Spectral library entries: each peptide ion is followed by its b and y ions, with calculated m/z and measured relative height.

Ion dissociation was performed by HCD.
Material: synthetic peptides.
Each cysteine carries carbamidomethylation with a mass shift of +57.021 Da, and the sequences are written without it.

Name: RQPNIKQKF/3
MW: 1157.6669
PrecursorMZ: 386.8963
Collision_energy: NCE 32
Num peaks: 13
166.086 41 y1
248.635 3 b4^2
275.671 4 y4^2
285.167 100 b2
294.181 21 y2
422.240 9 y3
433.254 21 b7^2
496.263 85 b4
550.335 26 y4
609.347 28 b5
663.419 13 y5
737.442 39 b6
865.500 12 b7

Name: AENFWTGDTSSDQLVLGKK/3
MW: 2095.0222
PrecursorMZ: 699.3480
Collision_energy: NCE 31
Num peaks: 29
147.113 23 y1
201.087 91 b2
275.208 8 y2
315.130 71 b3
332.229 47 y3
445.313 60 y4
462.198 20 b4
494.295 5 y9^2
537.811 10 y10^2
544.382 29 y5
588.335 25 y11^2
645.849 11 y12^2
648.278 9 b5
657.466 17 y6
674.359 42 y13^2
724.883 100 y14^2
749.325 4 b6
785.524 21 y7
817.923 65 y15^2
891.457 16 y16^2
900.551 15 y8
948.479 19 y17^2
987.583 29 y9
1074.615 32 y10
1175.663 19 y11
1290.690 9 y12
1347.711 34 y13
1448.759 26 y14
1634.838 3 y15

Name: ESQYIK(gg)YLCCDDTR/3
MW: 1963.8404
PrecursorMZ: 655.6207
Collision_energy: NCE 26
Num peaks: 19
175.119 3 y1
276.167 33 y2
345.140 7 b3
391.194 8 y3
413.645 19 y6^2
470.187 10 y7^2
506.221 11 y4
508.204 10 b4
551.718 13 y8^2
621.288 9 b5
666.251 51 y5
672.787 85 y9^2
729.329 46 y10^2
730.321 7 b10^2
810.861 35 y11^2
826.282 100 y6
874.890 8 y12^2
939.366 32 y7
1102.429 31 y8